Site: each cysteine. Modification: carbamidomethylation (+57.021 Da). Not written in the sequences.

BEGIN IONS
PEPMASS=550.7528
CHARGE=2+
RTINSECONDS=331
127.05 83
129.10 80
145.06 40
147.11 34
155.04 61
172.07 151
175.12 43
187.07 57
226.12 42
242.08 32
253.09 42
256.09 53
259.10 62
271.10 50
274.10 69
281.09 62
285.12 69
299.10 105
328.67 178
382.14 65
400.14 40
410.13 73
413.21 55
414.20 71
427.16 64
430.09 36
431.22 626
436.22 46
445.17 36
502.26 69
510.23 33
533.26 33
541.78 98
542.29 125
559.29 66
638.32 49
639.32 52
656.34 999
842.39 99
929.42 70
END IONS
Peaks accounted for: 147.11 y1 +K, 431.22 y4 +P[+15.9949]GN, 502.26 y5 +A, 559.29 y6 +G, 656.34 y7 +P, 328.67 y7 2+, 842.39 y9 +GE, 929.42 y10 +S, 172.07 b2 +GN, 259.10 b3 +S, 445.17 b5 +GE, 129.10 y1-H2O, 413.21 y4-H2O, 414.20 y4-NH3, 639.32 y7-NH3, 155.04 b2-NH3, 242.08 b3-NH3, 299.10 b4-NH3, 427.16 b5-H2O, 127.05 internal SG-H2O, 145.06 internal SG, 187.07 internal GE, 226.12 internal PGA, 256.09 internal SGE-H2O, 274.10 internal SGE, 285.12 internal P[+15.9949]GN, 510.23 internal PGAP[+15.9949]GN
Putative peptide: GNSGEPGAP[+15.9949]GNK, probability 70%
Observed mass: 1099.491 Da

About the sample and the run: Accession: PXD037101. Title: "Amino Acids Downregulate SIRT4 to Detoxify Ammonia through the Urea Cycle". The origin of the sample is Mus musculus. The sample: material: liver; extract: carbamyl-lysine peptide immunoenrichment. Cleavage enzyme: trypsin. Instrument and fragmentation method: Orbitrap Fusion Lumos, HCD.